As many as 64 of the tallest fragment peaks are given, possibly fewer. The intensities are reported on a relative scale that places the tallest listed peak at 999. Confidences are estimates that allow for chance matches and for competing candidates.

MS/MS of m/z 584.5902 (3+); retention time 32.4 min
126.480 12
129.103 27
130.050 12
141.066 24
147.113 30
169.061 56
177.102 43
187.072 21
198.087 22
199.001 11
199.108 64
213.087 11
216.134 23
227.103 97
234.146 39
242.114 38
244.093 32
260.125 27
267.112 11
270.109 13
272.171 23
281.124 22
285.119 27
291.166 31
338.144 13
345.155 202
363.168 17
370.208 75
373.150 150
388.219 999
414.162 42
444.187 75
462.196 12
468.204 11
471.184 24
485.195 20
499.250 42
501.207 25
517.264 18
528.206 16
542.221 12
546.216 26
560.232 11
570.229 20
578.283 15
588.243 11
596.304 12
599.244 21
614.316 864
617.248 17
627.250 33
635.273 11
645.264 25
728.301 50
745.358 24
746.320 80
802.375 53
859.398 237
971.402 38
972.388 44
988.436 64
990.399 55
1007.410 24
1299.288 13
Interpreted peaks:
y1 +K	147.113
y2 +S	234.146
y3 +G	291.166
y4 +P	388.219
y5 +E	517.264
y6 +P	614.316
y7 +M	745.358
y8 +G	802.375
y9 +G	859.398
y10 +E	988.436
b2 +EG	187.072
b3 +G	244.093
b5 +FA	462.196
b12	1007.410
y1-H2O	129.103
y2-H2O	216.134
y4-H2O	370.208
y5-H2O	499.250
y6-H2O	596.304
y10-NH3	971.402
b2-H2O	169.061
b4-H2O	373.150
b5-H2O	444.187
b6-H2O	501.207
b7-H2O	588.243
b8-H2O	645.264
b9-H2O	746.320
PE-CO internal	199.108
PE internal	227.103
PGS internal	242.114
FAGS internal	363.168
Top candidate: EGGFAGSGTEGGMPEPGSK
Probability correct: 99%
Competing matches: n/a
Modifications: none; Chemical formula: C72H110N20O29S; Calculated monoisotopic mass: 1750.7468 Da; Error: +1.1 ppm; Explained intensity: 78%; Backbone bonds with an ion: 13 of 18; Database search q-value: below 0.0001; Residues whose order the peaks leave open: E1-G2, F4-A5, G6-T9

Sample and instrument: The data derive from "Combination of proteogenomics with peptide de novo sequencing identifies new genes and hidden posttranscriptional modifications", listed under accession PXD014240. Organism of origin: Sordaria macrospora. Recorded for this sample: strain: R19027 (wild type); genotype: wild type; genome: PRJNA391581; material: mycelium; time: 7 days; medium: BMM liquid medium; method: trypsin digestion, pH 8. The proteins were cleaved with trypsin.